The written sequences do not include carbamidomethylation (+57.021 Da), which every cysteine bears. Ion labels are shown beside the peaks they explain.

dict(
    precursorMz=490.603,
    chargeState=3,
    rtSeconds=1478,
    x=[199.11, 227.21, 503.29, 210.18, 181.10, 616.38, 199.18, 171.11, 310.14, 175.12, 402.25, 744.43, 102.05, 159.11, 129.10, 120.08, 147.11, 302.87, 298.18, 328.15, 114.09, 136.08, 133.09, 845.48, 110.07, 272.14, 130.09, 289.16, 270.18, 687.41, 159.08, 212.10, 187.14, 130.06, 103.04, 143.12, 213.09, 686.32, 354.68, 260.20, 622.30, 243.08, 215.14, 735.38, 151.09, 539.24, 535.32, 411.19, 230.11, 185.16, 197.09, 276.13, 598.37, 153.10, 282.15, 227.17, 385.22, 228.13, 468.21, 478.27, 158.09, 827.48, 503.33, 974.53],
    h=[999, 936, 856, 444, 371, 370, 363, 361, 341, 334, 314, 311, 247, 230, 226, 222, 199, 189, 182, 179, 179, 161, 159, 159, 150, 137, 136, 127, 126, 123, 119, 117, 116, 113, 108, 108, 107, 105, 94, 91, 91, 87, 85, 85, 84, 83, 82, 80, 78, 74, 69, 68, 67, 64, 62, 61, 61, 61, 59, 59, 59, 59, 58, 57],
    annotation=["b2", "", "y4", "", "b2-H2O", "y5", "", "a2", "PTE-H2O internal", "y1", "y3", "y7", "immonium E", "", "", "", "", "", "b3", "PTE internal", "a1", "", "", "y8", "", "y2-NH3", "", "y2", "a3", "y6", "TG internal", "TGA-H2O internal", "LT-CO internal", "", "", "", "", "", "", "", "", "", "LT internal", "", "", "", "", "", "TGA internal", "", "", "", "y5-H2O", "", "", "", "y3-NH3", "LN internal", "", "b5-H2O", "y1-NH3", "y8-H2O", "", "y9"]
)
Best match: [Acetyl]-VGVPTETGALTLNR
Assignment confidence: 0.85
Next best: other - 0.15
Elemental formula: C63H108N18O22
Intensity explained: 56%
Protein match: 3-ketoacyl-CoA thiolase, mitochondrial (Acaa2, Q8BWT1)
Residues: 77-90
Protein's organism: Mus musculus
Stretches of unproven order: V1-G2, P4-T5

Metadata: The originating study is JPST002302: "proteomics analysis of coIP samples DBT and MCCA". The sample originates from Mus musculus. Recorded for this sample: genotype: wild type; treatment: IgG control pull-down. The sample was digested using trypsin. Note that the data were acquired on Q Exactive with HCD fragmentation.